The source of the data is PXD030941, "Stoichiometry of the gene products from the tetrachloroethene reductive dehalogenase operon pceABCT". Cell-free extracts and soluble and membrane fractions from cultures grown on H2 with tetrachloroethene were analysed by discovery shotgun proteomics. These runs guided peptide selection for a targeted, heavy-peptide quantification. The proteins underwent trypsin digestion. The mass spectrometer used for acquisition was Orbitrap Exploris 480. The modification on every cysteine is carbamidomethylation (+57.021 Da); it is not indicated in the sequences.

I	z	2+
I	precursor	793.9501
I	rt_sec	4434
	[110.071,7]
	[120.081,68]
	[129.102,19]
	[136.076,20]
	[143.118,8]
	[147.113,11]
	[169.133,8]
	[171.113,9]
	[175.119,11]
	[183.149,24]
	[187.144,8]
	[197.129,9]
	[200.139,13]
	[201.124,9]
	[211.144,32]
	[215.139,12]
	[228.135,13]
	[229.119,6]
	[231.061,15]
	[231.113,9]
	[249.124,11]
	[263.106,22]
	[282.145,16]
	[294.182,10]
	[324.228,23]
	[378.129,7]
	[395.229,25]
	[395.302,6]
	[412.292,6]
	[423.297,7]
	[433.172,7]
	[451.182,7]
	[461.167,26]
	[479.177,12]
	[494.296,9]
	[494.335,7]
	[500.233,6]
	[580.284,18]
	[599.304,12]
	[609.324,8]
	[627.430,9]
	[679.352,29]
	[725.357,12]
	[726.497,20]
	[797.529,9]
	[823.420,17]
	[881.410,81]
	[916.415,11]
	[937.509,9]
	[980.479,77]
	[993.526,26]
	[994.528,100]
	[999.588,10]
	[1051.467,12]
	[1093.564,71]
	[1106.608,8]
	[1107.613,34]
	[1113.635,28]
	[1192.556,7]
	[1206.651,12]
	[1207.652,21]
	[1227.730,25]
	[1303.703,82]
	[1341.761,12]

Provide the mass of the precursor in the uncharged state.
1585.886 Da. Working: subtract the proton mass 1.00728 from the m/z, then multiply by 2.

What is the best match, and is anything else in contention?
LGIPLLVSDVGGSFGR - 99%

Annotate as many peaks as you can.
120.081 is immonium F, 143.118 is a2, 171.113 is b2, 175.119 is y1, 324.228 is int. IPL, 423.297 is int. PLLV, 494.335 is b5, 580.284 is y6, 679.352 is y7, 881.410 is y9, 980.479 is y10, 1093.564 is y11, 1206.651 is y12, 1303.703 is y13